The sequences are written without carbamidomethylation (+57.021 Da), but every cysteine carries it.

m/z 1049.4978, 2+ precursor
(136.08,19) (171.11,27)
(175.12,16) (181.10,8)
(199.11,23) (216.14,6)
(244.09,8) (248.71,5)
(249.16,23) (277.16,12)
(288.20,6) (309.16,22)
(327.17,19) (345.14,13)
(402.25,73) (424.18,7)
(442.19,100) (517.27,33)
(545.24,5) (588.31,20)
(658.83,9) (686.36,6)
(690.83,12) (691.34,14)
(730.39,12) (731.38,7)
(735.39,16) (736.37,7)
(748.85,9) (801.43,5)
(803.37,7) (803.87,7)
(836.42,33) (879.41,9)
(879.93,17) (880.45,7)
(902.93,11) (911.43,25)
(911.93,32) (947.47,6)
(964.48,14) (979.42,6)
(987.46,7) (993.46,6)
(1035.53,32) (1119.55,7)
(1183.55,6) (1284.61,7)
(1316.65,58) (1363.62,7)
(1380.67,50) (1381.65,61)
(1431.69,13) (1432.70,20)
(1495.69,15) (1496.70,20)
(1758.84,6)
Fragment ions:
Imm-Y	136.08
internal PT-CO	171.11
y1	175.12
internal PT-H2O	181.10
internal PT	199.11
internal QD	244.09
a2	249.16
b2	277.16
y2	288.20
internal PTQ-H2O	309.16
internal PTQ	327.17
internal TQD	345.14
y3	402.25
internal PTQD	442.19
y4	517.27
internal PTM(ox)AQ	545.24
y5	588.31
y12-CH4SO 2+	658.83
y12 2+	690.83
y12 2+ 13C	691.34
y6	735.39
y14-H2O 2+	803.37
y14-NH3 2+	803.87
y7	836.42
y16 2+	911.43
y8-NH3	947.47
y8	964.48
y9	1035.53
y12-CH4SO	1316.65
b12	1363.62
y12	1380.67
y13-CH4SO	1431.69
y13-CH4SO 13C	1432.70
y13	1495.69
y13 13C	1496.70
First choice: LYPTQDPTM(ox)AQTFAN(deam)NLR
Certainty: 0.90
Alternatives: -
Modified residues: oxidation on M9 and deamidation on N15
Calculated monoisotopic mass: 2096.9837 Da
Precursor neutral mass: 2096.981 Da

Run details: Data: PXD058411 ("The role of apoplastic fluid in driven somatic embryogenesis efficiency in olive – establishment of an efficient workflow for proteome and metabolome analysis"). Derived from Olea europaea subsp. europaea. The sample: strain: cultivar Galega vulgar, embryogenic line; material: conditioned culture medium (secretome). Protein cleavage by trypsin. Analysis was carried out on Orbitrap Exploris 240.